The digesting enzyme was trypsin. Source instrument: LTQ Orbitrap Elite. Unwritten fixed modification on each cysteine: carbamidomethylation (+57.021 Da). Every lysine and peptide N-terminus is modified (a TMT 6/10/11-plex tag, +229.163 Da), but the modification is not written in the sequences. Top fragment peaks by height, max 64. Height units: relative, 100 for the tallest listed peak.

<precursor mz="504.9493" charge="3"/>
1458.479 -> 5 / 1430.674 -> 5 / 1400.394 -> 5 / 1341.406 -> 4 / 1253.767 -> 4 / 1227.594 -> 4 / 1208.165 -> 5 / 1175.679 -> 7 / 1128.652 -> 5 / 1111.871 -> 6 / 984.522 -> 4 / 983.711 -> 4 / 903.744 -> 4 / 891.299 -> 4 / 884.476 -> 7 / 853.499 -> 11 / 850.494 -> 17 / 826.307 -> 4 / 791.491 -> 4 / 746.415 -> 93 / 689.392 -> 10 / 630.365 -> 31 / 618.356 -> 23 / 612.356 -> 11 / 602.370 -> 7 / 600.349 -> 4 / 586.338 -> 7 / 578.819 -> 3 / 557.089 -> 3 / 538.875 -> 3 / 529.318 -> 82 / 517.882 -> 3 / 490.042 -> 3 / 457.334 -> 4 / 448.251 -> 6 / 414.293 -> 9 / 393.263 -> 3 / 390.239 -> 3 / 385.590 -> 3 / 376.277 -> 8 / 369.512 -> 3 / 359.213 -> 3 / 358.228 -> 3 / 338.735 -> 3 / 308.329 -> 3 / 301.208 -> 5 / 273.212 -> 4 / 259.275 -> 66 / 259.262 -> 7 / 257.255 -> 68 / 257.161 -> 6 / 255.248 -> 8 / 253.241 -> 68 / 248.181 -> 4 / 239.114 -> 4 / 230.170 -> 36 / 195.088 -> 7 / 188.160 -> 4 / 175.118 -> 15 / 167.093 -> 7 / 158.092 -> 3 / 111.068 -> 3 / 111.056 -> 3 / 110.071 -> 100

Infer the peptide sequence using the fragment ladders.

Taking the precursor at m/z 504.9493 with its charge of 3+, we get a neutral mass of 1511.826 Da.

Reading from the C-terminal end, the y series starts at water plus a proton (19.018):
y1 175.118: +156.100 = R
y? 448.251: +273.133 = maybe C(+57.02) + L/I; order not shown
y? 618.356: +170.105 = maybe A + V, or G + L/I; order not shown
y? 689.392: +71.036 = A
y? 746.415: +57.023 = G
y? 984.522: +238.107 = maybe H + T; order not shown
From the last y ion to the intact peptide (MH+): 528.31 = maybe L/I + W, after taking off the terminal +229.16; order not shown

Here is the b series, read from the N-terminus and starting from a proton (1.007):
b1 301.208: +300.201 = A with the terminal +229.16
b2 414.293: +113.085 = L/I
b3 529.318: +115.025 = D
b4 630.365: +101.047 = T

Given the precursor mass, the b ion at 630.365 and the y ion at 746.415 break bonds that are 137.06 apart: H

Result: ALDTHGA[170.105 Da][273.133 Da]R, incomplete where a mass is shown. Any L could be I.

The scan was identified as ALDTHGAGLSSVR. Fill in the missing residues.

GL accounts for the 170.105 gap (calc. 170.106).
SSV accounts for the 273.133 gap (calc. 273.132).
Total: 1511.826 Da calculated, 1511.826 Da from the precursor.

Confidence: firm, 99%
Fragment matches:
imm(H): 110.071
y(1)-NH3: 158.092
HG-CO internal: 167.093
y(1): 175.118
HG internal: 195.088
tag ion: 230.170
TH internal: 239.114
y(2)-NH3: 257.161
a(1): 273.212
b(1): 301.208
b(2): 414.293
y(4): 448.251
b(3): 529.318
y(6)-H2O: 600.349
a(4): 602.370
b(4)-H2O: 612.356
y(6): 618.356
b(4): 630.365
y(7): 689.392
y(8): 746.415
y(10): 984.522